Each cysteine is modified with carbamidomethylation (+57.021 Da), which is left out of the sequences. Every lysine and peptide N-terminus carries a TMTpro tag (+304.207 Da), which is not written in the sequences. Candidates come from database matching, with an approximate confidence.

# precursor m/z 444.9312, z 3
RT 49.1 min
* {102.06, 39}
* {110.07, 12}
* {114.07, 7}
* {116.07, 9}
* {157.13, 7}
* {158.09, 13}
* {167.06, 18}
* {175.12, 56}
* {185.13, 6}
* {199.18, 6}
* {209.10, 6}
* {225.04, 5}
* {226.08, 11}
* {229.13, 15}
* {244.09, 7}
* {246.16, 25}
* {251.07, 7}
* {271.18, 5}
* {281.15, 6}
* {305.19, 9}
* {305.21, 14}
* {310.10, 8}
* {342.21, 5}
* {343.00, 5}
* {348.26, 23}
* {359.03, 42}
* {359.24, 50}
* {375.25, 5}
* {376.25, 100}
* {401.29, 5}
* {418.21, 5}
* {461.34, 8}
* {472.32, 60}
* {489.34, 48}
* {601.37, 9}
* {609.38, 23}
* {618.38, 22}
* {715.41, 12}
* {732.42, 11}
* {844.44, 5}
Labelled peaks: b1 (376.25), y4 (472.32), y1 (175.12), y3 (359.24), b2 (489.34), immonium E (102.06), y2 (246.16), a1 (348.26), b3 (618.38), y2-17 (229.13), intact tag (305.21), y1-17 (158.09), y6 (715.41), internal EN-18 (226.08), b4 (732.42), y5 (601.37), a2 (461.34), internal EN (244.09), internal LA-28 (157.13), internal LA (185.13), y3-17 (342.21)
Proposed peptide: AIENELLAR (very high)
Modified residues: only the fixed ones
Share of listed intensity explained: 74%
From protein: Glutathione synthetase (GSS, P48637)
Position in protein: 222-230
Taxon: Homo sapiens
Observed mass: 1331.772 Da
Stretches of unproven order: none

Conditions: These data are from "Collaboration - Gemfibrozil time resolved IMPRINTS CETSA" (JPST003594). The sample material stems from Homo sapiens. Sample conditions: strain: PC3; fraction: 5. Enzyme used for proteolysis: trypsin. Fragmentation by HCD; spectra measured on Q Exactive.